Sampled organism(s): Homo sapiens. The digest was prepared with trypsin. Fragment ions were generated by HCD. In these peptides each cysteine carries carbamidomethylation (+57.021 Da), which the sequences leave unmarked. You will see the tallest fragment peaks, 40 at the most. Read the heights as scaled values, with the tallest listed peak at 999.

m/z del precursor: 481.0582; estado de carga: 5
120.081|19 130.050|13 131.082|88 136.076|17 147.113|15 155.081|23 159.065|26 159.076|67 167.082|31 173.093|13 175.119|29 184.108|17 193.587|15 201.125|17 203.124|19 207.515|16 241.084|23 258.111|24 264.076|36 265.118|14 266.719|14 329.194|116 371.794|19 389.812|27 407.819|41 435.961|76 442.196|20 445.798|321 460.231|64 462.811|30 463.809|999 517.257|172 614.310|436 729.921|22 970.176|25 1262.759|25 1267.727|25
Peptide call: SAVARPPRPGPFLPSQEPGMGPR
Match confidence: 0.90
Modifications: none
Calculated monoisotopic mass: 2400.2485 Da
Matched intensity: 34%
Bonds covered: 6 of 22
Protein match: E3 ubiquitin-protein ligase RNF43 (RNF43, Q68DV7)
Position in protein: 364-386
Organism: Homo sapiens
Precursor neutral mass: 2400.255 Da
Stretches of unproven order: S1-A2, V3-E17, G21-P22
Fragment annotation: 614.310 y6, 517.257 y5, 329.194 y3, 131.082 a2, 159.076 b2, 460.231 y4, 175.119 y1, 442.196 internal-PSQE, 120.081 immonium F